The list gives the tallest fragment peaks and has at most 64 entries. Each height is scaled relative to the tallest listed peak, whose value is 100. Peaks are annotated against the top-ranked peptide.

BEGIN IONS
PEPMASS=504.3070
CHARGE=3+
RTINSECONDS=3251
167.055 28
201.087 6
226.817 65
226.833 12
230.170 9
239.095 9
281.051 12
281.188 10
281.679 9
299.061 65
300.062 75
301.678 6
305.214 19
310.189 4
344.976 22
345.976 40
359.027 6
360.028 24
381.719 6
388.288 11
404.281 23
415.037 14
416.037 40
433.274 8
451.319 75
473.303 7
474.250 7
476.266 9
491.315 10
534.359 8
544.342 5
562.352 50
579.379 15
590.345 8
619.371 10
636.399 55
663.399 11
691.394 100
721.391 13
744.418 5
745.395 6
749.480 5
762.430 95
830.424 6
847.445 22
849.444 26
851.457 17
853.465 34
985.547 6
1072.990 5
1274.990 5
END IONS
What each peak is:
mz,ion
451.319,y1
579.379,y2
636.399,y3
749.480,y4
404.281,b1
491.315,b2
562.352,b3
691.394,b4
762.430,b5
281.679,y2-17(2+)
619.371,y3-17
310.189,y3-17(2+)
473.303,b2-18
544.342,b3-18
744.418,b5-18
534.359,a3
663.399,a4
201.087,internal AE
305.214,tag ion
Likeliest peptide: (+304.21)-VSAEALGQK(+304.21)
Certainty: firm
Alternative assignments: nothing close
Mods: a TMTpro tag on the N-terminus and a TMTpro tag on K9; Chemical formula: C54[13C]14H117N13[15N]4O20; Calculated monoisotopic mass: 1509.9012 Da; Matched intensity: 45%; Bonds covered: 8 of 8; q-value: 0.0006; Protein's organism: Bdellovibrio bacteriovorus; Observed mass: 1509.899 Da

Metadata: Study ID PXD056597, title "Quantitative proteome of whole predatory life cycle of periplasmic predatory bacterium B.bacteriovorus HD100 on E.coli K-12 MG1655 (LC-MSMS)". The sample was sourced from Bdellovibrio bacteriovorus HD100. Sample details: strain: HD100 and K-12 MG1655; material: cell pellet; genotype: wild type; medium: Ca/HEPES buffer. Peptides were produced with trypsin as the protease. The peptides were measured on Orbitrap Fusion Lumos.